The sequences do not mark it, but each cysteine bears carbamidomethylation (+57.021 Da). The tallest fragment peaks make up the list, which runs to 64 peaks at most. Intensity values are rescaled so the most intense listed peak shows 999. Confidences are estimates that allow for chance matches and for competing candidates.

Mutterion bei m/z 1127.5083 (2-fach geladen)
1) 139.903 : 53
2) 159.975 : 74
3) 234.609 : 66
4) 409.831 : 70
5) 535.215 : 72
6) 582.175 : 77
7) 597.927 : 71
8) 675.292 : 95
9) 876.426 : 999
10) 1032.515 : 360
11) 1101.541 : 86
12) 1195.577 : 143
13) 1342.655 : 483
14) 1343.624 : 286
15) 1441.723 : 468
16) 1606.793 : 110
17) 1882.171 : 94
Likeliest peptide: AQDGDYYVFYGVPYAGPTDR
Estimated confidence: strong
Alternative assignments: none
Mods: none
Bonds covered: 5 of 19
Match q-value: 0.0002
Protein's organism: Trichoplusia ni
Peak identities: y8 = 876.426, y10 = 1032.515, y11 = 1195.577, y12 = 1342.655, y13 = 1441.723

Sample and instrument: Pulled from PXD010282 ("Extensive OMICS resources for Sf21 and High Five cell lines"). Organisms in this study: Spodoptera frugiperda and Trichoplusia ni. Conditions of this sample: strain: High Five; material: cells; extract: tryptic peptides, high pH reversed-phase prefractionated; method: MaxQuant Andromeda peak list, HCD FTMS. Digestion was done with trypsin. Charge deconvolution was applied to those fragments whose charge was readable.